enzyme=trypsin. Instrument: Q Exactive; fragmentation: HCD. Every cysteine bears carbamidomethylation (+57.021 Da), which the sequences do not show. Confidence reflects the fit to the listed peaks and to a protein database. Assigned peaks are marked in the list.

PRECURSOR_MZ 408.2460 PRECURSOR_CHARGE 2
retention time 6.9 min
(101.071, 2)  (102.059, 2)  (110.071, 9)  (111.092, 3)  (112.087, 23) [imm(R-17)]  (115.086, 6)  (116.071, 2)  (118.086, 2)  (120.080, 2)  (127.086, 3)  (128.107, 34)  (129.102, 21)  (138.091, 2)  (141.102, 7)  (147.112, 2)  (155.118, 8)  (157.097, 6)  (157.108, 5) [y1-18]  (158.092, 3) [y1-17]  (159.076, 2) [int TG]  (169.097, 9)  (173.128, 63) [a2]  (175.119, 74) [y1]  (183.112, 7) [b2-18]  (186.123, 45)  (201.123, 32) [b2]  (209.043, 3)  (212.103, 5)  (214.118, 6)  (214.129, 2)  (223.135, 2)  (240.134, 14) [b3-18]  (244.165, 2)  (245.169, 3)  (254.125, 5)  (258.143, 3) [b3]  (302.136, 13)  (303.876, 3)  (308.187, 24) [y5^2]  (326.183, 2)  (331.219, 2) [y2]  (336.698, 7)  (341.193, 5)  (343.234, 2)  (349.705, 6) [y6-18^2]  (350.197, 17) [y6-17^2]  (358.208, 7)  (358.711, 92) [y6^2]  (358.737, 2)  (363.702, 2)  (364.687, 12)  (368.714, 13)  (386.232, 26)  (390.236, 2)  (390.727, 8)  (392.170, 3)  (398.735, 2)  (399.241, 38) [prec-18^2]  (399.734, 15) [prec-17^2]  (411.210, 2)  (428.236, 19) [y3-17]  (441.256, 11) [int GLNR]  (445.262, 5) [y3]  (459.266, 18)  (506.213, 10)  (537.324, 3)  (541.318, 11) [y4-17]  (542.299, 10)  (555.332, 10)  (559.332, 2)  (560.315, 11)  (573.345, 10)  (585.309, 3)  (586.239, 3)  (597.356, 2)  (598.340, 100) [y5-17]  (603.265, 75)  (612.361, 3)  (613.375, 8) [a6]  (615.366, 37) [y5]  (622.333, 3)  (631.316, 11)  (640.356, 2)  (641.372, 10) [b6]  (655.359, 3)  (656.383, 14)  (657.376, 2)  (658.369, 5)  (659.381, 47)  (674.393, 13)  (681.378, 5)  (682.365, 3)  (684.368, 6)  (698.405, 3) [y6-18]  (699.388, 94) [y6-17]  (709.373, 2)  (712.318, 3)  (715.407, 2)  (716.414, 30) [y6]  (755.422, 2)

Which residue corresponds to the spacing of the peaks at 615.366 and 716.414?
Observed difference: 101.048. Matching residue: threonine (T). Residue mass: 101.048.

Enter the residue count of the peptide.
7 residues in total.

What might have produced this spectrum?
1. VTGLNRR 99%

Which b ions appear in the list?
b2, b3 and b6.

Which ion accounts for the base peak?
The m/z 598.340 peak is y5-17, meaning the last 5 residues (GLNRR), charge 1+ after loss of ammonia.

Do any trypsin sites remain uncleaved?
The number of missed sites is 1: after R6.

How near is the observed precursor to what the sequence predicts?
Against the calculated m/z of 408.2459, the error is +0.1 ppm.